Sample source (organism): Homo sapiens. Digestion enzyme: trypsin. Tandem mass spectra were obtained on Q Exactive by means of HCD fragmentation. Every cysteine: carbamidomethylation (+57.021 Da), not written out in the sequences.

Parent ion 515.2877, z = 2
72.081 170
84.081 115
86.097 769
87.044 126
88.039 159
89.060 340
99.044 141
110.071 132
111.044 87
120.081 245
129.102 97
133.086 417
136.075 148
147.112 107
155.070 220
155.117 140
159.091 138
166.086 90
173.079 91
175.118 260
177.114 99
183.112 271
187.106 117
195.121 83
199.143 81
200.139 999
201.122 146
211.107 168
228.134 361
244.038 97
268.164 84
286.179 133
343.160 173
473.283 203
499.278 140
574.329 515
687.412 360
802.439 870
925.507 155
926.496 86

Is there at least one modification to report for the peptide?
No.

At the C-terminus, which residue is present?
The residue is arginine (R).

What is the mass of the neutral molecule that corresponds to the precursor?
Mass (neutral) 1028.561 Da, computed as (m/z − 1.00728) × 2.

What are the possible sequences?
NLDITGQLR
Estimated confidence: confident

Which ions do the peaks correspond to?
175.118 -> y1; 473.283 -> y4; 574.329 -> y5; 687.412 -> y6; 802.439 -> y7; 228.134 -> b2; 343.160 -> b3; 211.107 -> b2-NH3; 200.139 -> a2; 86.097 -> imm L/I; 88.039 -> imm D

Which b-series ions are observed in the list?
b2 and b3.

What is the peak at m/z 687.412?
m/z: 687.412 | Ion: y6 | Description: the last 6 residues (ITGQLR), charge 1+